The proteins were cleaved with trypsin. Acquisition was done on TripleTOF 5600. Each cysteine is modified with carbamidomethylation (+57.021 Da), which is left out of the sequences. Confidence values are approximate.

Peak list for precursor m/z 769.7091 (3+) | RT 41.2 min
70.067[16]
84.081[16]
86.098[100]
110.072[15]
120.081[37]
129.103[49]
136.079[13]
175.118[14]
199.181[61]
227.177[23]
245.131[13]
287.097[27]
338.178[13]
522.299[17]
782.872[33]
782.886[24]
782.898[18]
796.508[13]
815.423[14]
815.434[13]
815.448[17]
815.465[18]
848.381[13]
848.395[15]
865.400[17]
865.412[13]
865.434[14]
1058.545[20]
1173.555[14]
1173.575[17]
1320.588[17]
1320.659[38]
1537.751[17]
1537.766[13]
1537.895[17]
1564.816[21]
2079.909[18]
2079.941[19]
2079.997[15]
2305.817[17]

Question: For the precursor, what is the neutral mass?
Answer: It is 2306.105 Da, since (m/z − 1.00728) × 3 gives that value.

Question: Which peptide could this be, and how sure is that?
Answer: LLGNDVMPFFDQDGVHAIYR [very high, 99%]

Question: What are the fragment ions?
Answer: 70.067 = P immonium | 86.098 = L/I immonium | 110.072 = H immonium | 120.081 = F immonium | 175.118 = y1 | 199.181 = a2 | 227.177 = b2 | 287.097 = GND internal | 338.178 = y2 | 522.299 = y4 | 782.886 = y13^2 | 815.448 = y7 | 848.395 = y14^2 | 1058.545 = y9 | 1173.555 = y10 | 1320.659 = y11